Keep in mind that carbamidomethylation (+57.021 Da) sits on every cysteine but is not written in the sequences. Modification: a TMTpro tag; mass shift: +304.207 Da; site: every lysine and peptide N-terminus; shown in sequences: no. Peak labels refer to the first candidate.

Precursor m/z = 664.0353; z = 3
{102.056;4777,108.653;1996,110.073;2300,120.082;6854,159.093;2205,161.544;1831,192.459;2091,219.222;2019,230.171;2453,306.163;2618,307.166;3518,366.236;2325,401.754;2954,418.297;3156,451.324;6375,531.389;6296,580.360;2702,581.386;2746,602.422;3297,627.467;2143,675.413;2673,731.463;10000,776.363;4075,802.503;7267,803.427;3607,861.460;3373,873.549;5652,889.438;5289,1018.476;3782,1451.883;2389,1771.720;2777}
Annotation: 776.363 (y6); 889.438 (y7 +L); 1018.476 (y8 +E); 418.297 (b1 +L); 531.389 (b2 +L); 602.422 (b3 +A); 731.463 (b4 +E); 802.503 (b5 +A); 873.549 (b6 +A); 102.056 (immonium E)
Match: LLAEAAVELQEENTR, probability 99%
Monoisotopic mass: 1989.0703 Da
Precursor mass error: +6.9 ppm
Matched intensity: 46%
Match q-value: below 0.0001
Protein: Abscission/NoCut checkpoint regulator (Zfyve19, Q9DAZ9)
Species: Mus musculus
Residues the ladder does not order: Q10-R15

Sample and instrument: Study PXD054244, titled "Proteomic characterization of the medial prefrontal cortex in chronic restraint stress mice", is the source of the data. The specimen is from Mus musculus. Conditions of this sample: material: medial prefrontal cortex. Protease for the digest: trypsin. Mass spectrometer used: Orbitrap Fusion Lumos.